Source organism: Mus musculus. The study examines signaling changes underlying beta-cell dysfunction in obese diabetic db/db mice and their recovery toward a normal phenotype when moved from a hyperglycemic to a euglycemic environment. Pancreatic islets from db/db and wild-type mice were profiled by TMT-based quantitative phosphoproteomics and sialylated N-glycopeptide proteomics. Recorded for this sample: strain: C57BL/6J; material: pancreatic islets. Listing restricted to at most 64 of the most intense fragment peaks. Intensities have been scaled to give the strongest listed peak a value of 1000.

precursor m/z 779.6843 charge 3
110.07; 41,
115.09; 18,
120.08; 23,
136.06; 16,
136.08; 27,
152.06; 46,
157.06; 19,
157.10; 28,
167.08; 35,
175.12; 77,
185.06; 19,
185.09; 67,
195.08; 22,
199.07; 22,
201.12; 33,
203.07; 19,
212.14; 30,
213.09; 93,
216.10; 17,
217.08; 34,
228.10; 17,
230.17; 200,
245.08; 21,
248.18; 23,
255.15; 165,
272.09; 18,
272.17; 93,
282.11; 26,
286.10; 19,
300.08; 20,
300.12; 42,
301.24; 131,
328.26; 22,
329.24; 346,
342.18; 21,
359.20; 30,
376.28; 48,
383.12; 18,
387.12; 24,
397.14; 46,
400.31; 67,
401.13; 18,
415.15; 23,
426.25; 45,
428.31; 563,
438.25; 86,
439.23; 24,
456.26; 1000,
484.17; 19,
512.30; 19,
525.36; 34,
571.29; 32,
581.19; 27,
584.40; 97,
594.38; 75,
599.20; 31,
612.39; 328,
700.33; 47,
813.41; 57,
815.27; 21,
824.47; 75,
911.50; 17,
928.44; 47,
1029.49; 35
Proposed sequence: [TMT6plex]-VVPSPDSDS[Phospho]DTDLEDPSPR, 85% or [TMT6plex]-VVPSPDS[Phospho]DSDTDLEDPSPR, 10% or [TMT6plex]-VVPSPDSDSDT[Phospho]DLEDPSPR, 5%
Localization is not certain.
Mods: a TMT 6/10/11-plex tag on the N-terminus and phosphorylation on S9
Precursor error: +2.2 ppm
Explained intensity: 85%
Backbone bonds with an ion: 15 of 18
From protein: Carbohydrate-responsive element-binding protein (Mlxipl, Q99MZ3)
Position in protein: 17-35
Measured neutral mass: 2336.031 Da
Ions assigned (best match):
157.10  int(PS-CO)
167.08  int(PS-H2O)
175.12  y1
185.06  int(DS-H2O)
185.09  int(PS)
199.07  int(DT-H2O)
203.07  int(DS)
213.09  int(PD)
217.08  int(DT)
230.17  intact tag
245.08  int(ED)
255.15  y2-NH3
272.17  y2
282.11  int(SPD-H2O)
300.12  int(SPD)
301.24  a1
329.24  b1
342.18  y3-NH3
359.20  y3
400.31  a2
415.15  int(PDSD)
428.31  b2
438.25  y4-H2O
439.23  y4-NH3
456.26  y4
525.36  b3
571.29  y5
584.40  a4
594.38  b4-H2O
612.39  b4
700.33  y6
813.41  y7
824.47  b6
911.50  b7
928.44  y8
1029.49  y9